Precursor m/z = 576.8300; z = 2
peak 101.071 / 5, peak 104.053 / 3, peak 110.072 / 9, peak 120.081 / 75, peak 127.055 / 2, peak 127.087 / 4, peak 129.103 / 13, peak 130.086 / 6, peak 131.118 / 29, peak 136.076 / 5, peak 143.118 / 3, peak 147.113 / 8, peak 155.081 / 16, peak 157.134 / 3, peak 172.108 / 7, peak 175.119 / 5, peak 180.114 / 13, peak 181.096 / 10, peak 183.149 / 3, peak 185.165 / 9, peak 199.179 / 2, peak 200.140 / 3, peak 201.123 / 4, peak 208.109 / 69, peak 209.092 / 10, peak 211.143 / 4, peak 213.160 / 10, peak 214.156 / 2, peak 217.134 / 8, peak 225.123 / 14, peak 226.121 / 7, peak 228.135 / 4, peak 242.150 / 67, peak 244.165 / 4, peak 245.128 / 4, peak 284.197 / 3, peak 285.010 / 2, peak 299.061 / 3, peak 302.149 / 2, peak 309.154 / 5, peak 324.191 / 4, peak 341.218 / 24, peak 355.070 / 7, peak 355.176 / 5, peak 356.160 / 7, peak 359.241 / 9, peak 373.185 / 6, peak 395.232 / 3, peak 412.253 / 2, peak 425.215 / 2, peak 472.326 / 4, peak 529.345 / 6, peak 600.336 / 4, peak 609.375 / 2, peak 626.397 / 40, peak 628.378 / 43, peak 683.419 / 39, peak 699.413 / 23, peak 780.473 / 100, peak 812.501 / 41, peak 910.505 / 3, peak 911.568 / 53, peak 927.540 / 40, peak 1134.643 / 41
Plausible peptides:
  QPFPGPGLGIR[+14.0157] - 80%
Assigned peaks:
peak 101.071 / 5 a1, peak 104.053 / 3 n/a, peak 110.072 / 9 n/a, peak 120.081 / 75 imm. F, peak 127.055 / 2 n/a, peak 127.087 / 4 int. PG-CO, peak 129.103 / 13 n/a, peak 130.086 / 6 n/a, peak 131.118 / 29 n/a, peak 136.076 / 5 n/a, peak 143.118 / 3 n/a, peak 147.113 / 8 n/a, peak 155.081 / 16 int. PG, peak 157.134 / 3 n/a, peak 172.108 / 7 y1-NH3, peak 175.119 / 5 n/a, peak 180.114 / 13 n/a, peak 181.096 / 10 n/a, peak 183.149 / 3 n/a, peak 185.165 / 9 n/a, peak 199.179 / 2 n/a, peak 200.140 / 3 n/a, peak 201.123 / 4 n/a, peak 208.109 / 69 b2-H2O, peak 209.092 / 10 b2-NH3, peak 211.143 / 4 n/a, peak 213.160 / 10 n/a, peak 214.156 / 2 n/a, peak 217.134 / 8 int. PF-CO, peak 225.123 / 14 n/a, peak 226.121 / 7 b2, peak 228.135 / 4 int. GLG, peak 242.150 / 67 n/a, peak 244.165 / 4 n/a, peak 245.128 / 4 int. PF, peak 284.197 / 3 int. LGI, peak 285.010 / 2 n/a, peak 299.061 / 3 n/a, peak 302.149 / 2 int. FPG, peak 309.154 / 5 int. PGPG, peak 324.191 / 4 n/a, peak 341.218 / 24 int. GLGI, peak 355.070 / 7 n/a, peak 355.176 / 5 b3-H2O, peak 356.160 / 7 b3-NH3, peak 359.241 / 9 y3, peak 373.185 / 6 b3, peak 395.232 / 3 n/a, peak 412.253 / 2 n/a, peak 425.215 / 2 n/a, peak 472.326 / 4 y4, peak 529.345 / 6 y5, peak 600.336 / 4 n/a, peak 609.375 / 2 y6-NH3, peak 626.397 / 40 y6, peak 628.378 / 43 n/a, peak 683.419 / 39 y7, peak 699.413 / 23 n/a, peak 780.473 / 100 y8, peak 812.501 / 41 n/a, peak 910.505 / 3 y9-NH3, peak 911.568 / 53 n/a, peak 927.540 / 40 y9, peak 1134.643 / 41 n/a

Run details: Organism: Bacillus subtilis subsp. subtilis str. 168. Sample conditions: strain: 168. Protease for the digest: trypsin. Instrument = Q Exactive.